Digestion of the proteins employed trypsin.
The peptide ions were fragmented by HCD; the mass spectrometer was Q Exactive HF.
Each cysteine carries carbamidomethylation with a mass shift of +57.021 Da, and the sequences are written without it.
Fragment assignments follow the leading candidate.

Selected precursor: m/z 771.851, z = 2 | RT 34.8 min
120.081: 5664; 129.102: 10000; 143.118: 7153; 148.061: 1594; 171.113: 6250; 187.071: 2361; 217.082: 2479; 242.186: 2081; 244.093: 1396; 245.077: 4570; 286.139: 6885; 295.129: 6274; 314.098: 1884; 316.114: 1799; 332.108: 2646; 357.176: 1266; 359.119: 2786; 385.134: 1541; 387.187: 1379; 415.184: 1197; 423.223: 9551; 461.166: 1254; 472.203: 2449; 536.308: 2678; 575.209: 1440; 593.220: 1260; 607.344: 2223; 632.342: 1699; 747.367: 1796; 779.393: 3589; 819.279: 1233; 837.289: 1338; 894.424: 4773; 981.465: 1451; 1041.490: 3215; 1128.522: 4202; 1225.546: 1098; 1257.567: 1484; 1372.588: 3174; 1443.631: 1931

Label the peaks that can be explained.
148.06 y1 +E; 295.13 y2 +F; 423.22 y3 +K; 536.31 y4 +L; 607.34 y5 +A; 779.39 y7 +GD; 894.42 y8 +D; 1041.49 y9 +F; 1128.52 y10 +S; 1257.57 y11 +E; 1372.59 y12 +D; 1443.63 y13 +A; 171.11 b2 +VA; 286.14 b3 +D; 415.18 b4 +E; 143.12 a2; 387.19 a4; 187.07 internal AD; 217.08 internal ES; 242.19 internal LK; 244.09 internal GDA; 245.08 internal DE; 314.10 internal DES-H2O; 316.11 internal ADE; 332.11 internal DES; 357.18 internal GDAL; 359.12 internal DGDA; 120.08 imm(F)

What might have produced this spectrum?
1. VADESFDGDALKFE | 99%